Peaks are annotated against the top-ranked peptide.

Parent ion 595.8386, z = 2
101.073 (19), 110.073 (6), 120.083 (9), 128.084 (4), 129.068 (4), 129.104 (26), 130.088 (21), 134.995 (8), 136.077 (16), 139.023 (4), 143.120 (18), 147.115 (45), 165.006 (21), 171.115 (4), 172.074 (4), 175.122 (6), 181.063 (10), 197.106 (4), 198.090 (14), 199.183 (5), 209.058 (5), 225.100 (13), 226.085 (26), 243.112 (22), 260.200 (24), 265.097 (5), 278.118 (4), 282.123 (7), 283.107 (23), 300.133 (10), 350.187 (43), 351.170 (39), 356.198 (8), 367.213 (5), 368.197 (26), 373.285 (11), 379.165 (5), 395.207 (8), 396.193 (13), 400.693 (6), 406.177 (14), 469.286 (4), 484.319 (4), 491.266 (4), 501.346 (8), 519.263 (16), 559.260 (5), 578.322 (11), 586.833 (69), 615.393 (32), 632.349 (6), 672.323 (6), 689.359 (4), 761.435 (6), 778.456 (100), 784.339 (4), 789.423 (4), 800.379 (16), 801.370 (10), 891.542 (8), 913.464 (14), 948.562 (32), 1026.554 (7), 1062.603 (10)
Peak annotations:
101.073,a1
129.104,y1-H2O
130.088,y1-NH3
136.077,Imm-Y
143.120,internal GI-CO
147.115,y1
171.115,internal GI
172.074,internal NG
225.100,b2-H2O
226.085,b2-NH3
243.112,b2
260.200,y2
278.118,internal YN
282.123,b3-H2O
283.107,b3-NH3
300.133,b3
356.198,internal NQL
373.285,y3
395.207,b4-H2O
396.193,b4-NH3
406.177,internal YNQ
469.286,internal NQLI
484.319,y4-NH3
501.346,y4
519.263,internal IYNQ
559.260,b5-NH3
586.833,parent-H2O++
615.393,y5
672.323,b6-H2O
761.435,y6-NH3
778.456,y6
800.379,b7-H2O
801.370,b7-NH3
891.542,y7
913.464,b8-H2O
948.562,y8
1026.554,b9-H2O
1062.603,y9
Candidates, best first:
1. QNGIYNQLIK - 99%
Modified residues: none
Share of listed intensity explained: 72%
Bonds covered: 9 of 9
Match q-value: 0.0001
Residues whose order the peaks leave open: none

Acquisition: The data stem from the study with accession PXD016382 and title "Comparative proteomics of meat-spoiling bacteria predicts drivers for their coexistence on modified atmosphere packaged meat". Conditions of this sample: material: bacterial cells; medium: meat simulation medium; time: exponential growth phase. The digesting enzyme was trypsin. The mass spectrometer used was Q Exactive HF-X, with HCD as the fragmentation method.